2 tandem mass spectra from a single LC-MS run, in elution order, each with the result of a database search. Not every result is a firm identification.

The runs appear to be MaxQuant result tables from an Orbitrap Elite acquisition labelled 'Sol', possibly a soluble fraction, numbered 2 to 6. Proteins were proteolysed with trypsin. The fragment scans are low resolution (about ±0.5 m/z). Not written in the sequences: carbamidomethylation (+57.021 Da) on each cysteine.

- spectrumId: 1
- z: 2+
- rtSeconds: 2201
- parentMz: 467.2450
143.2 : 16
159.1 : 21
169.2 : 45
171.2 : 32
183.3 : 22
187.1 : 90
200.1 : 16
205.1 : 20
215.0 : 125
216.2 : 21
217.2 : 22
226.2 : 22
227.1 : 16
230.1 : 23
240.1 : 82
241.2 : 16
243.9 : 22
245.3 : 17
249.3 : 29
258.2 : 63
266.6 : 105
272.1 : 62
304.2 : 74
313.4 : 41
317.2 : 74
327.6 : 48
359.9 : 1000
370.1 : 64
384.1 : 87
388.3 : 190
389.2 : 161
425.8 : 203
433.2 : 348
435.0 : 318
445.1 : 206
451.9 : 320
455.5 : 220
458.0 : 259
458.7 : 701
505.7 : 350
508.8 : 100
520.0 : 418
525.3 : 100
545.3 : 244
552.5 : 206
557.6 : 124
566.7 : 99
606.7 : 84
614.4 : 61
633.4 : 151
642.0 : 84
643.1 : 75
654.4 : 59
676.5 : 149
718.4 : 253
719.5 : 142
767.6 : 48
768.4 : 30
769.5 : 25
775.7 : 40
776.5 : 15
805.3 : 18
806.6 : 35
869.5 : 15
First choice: unknown

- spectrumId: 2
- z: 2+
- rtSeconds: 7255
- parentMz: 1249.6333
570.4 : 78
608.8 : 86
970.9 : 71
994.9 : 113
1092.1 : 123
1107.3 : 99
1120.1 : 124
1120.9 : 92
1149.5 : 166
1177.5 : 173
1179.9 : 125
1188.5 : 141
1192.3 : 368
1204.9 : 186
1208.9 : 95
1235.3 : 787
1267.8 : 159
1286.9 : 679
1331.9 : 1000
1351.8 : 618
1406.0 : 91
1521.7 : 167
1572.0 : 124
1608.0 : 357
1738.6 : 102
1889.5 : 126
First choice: no confident match